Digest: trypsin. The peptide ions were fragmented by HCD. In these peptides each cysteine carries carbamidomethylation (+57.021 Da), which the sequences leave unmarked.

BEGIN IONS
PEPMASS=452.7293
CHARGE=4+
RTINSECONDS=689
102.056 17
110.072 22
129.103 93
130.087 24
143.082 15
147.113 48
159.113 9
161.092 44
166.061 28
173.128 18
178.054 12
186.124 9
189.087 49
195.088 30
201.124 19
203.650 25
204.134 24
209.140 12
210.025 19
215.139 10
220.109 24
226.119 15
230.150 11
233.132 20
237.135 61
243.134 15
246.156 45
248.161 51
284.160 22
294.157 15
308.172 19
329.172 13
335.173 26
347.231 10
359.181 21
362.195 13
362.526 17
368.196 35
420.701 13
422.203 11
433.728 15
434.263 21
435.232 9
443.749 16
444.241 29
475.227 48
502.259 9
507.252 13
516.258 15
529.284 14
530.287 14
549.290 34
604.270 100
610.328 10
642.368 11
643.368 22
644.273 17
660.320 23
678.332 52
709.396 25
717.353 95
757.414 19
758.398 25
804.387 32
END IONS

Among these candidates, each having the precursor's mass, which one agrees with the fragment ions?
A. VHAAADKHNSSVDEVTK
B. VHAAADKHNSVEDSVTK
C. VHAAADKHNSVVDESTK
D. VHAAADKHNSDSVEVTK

The answer is B.

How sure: 99%
Marked peaks: 129.103 (y(1)-H2O+), 237.135 (b(2)+), 678.332 (y(6)+), 248.161 (y(2)+), 147.113 (y(1)+), 549.290 (y(5)+), 130.087 (y(1)-NH3+), 660.320 (y(6)-H2O+), 110.072 (immonium H), 434.263 (y(4)+), 308.172 (b(3)+), 102.056 (immonium E), 516.258 (b(10)++), 507.252 (b(10)-H2O++), 209.140 (a(2)+), 230.150 (y(2)-H2O+), 347.231 (y(3)+)